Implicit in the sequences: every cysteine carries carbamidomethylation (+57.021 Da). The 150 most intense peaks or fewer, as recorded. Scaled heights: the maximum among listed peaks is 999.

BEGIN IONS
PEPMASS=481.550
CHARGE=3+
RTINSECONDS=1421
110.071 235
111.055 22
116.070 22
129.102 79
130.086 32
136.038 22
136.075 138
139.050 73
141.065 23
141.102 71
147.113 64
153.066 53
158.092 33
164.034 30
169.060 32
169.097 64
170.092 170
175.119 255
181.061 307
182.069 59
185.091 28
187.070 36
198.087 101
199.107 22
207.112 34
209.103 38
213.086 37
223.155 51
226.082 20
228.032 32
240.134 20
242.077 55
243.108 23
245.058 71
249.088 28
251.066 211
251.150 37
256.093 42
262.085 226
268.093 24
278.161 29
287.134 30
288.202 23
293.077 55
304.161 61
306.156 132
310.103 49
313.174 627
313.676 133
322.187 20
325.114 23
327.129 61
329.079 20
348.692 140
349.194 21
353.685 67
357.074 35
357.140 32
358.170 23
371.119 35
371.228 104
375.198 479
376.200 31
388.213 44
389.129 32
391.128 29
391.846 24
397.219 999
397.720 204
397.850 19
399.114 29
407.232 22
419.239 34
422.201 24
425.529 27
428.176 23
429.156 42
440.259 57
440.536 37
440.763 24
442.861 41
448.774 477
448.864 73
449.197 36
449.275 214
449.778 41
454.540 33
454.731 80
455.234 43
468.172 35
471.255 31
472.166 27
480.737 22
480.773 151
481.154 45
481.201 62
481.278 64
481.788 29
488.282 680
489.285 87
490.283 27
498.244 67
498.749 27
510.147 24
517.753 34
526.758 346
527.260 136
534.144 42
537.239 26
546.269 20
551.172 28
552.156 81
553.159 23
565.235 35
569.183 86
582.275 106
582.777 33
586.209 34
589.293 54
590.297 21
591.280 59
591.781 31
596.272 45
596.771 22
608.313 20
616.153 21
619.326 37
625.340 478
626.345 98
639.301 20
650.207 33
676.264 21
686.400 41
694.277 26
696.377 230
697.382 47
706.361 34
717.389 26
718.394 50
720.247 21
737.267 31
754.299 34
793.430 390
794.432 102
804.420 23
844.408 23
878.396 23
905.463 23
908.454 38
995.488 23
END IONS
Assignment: NM[Oxidation]EGSDPAHIAER
Est. probability: 99%
Modified residues: oxidation on M2; Bond coverage: 11 of 12; Taxon: Homo sapiens; Neutral mass: 1441.628 Da; Stretches of unproven order: N1-M2
Annotation: 110.071 immonium H; 141.102 internal-PA-CO; 158.092 y1-NH3; 169.060 internal-EG-H2O; 169.097 internal-PA; 175.119 y1; 185.091 internal-DP-CO; 187.070 internal-EG; 198.087 b2-CH4SO; 209.103 internal-AH; 213.086 internal-DP; 223.155 internal-HI-CO; 245.058 b2-NH3; 251.150 internal-HI; 262.085 b2; 287.134 y2-NH3; 304.161 y2; 306.156 internal-PAH; 313.174 y5^2; 313.676 y5^2 M+1; 322.187 internal-AHI; 327.129 b3-CH4SO; 348.692 y6^2; 349.194 y6^2 M+1; 357.140 internal-GSDP; 358.170 y3-NH3; 375.198 y3; 376.200 y3 M+1; 388.213 y7-H2O^2; 389.129 internal-EGSD; 391.128 b3; 397.219 y7^2; 397.720 y7^2 M+1; 419.239 internal-PAHI; 454.731 y8^2; 455.234 y8^2 M+1; 471.255 y4-NH3; 488.282 y4; 489.285 y4 M+1; 498.244 y9^2; 498.749 y9^2 M+1; 517.753 y10-H2O^2; 526.758 y10^2; 527.260 y10^2 M+1; 582.275 y11-H2O^2; 582.777 y11-H2O^2 M+1; 586.209 b6-CH4SO; 591.280 y11^2; 591.781 y11^2 M+1; 608.313 y5-NH3; 625.340 y5; 626.345 y5 M+1; 650.207 b6; 696.377 y6; 697.382 y6 M+1; 754.299 b8-CH4SO; 793.430 y7; 794.432 y7 M+1; 908.454 y8; 995.488 y9

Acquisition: Origin (species): Homo sapiens. Conditions of this sample: clinical group: histologically normal; time: adult; material: B cells; extract: basic reversed-phase peptide fractionation; method: basic reversed-phase fractionation, LTQ Orbitrap Elite; fraction: 10. enzyme=trypsin. The method of fragmentation was HCD.